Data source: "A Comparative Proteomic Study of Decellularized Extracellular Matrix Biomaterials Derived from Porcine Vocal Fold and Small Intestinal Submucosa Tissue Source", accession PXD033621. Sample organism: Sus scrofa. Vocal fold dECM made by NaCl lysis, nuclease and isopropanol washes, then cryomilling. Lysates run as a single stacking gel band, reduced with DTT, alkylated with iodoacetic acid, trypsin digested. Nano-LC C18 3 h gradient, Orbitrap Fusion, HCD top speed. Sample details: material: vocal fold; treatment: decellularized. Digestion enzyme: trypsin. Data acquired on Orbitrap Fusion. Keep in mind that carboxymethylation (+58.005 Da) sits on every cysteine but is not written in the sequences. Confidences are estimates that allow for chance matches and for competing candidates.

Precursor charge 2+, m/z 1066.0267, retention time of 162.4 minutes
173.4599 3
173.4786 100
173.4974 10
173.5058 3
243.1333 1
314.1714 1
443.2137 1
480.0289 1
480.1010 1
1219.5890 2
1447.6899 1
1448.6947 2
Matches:
1. IEAELQDICNDVLELLDK 0.90
Theoretical neutral mass: 2130.0402 Da | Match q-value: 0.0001 | Precursor neutral mass: 2130.039 Da | Order not fixed by the main ion series: I1-E2, L5-Q6, D7-I8, C9-K18
Assignments:
1219.5890 y10+
1447.6899 y12+
243.1333 b2+
314.1714 b3+
443.2137 b4+
1448.6947 y12+ isotope